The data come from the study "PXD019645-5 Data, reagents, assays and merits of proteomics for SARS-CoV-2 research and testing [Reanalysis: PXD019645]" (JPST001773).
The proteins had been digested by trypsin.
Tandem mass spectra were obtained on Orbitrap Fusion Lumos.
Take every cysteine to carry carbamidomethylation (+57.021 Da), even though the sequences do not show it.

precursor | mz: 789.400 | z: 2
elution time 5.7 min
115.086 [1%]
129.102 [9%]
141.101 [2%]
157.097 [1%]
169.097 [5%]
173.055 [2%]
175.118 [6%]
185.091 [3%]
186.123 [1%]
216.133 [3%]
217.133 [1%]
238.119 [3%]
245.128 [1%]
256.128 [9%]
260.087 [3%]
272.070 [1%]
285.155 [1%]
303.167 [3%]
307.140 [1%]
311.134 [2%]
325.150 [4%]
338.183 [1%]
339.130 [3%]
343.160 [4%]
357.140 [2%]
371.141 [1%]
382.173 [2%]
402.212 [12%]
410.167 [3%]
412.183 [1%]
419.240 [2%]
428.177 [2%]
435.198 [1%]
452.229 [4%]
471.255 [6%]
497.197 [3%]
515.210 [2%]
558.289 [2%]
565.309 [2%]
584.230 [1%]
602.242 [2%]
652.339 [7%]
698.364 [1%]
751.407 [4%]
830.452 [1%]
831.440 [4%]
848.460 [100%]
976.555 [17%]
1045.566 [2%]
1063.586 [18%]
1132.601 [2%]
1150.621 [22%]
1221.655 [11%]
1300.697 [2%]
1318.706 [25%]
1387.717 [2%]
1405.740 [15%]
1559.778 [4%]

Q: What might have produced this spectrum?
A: {"GDSPASSKPVSINYR": "99%"}

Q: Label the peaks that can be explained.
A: y1 (175.118) | y2 (338.183) | y4 (565.309) | y5 (652.339) | y6 (751.407) | y7 (848.460) | y8 (976.555) | y9 (1063.586) | y10 (1150.621) | y11 (1221.655) | y12 (1318.706) | y13 (1405.740) | b2 (173.055) | b3 (260.087) | b4 (357.140) | b5 (428.177) | b6 (515.210) | b7 (602.242) | y3-NH3 (435.198) | y7-H2O (830.452) | y7-NH3 (831.440) | y10-H2O (1132.601) | y12-H2O (1300.697) | b4-H2O (339.130) | b5-H2O (410.167) | b6-H2O (497.197) | b7-H2O (584.230) | int PA-CO (141.101) | int SP-CO (157.097) | int PA (169.097) | int SP (185.091) | int SK (216.133) | int SPA-H2O (238.119) | int SPA (256.128) | int SSK-H2O (285.155) | int SSK (303.167) | int SPAS (343.160) | int PASSK (471.255)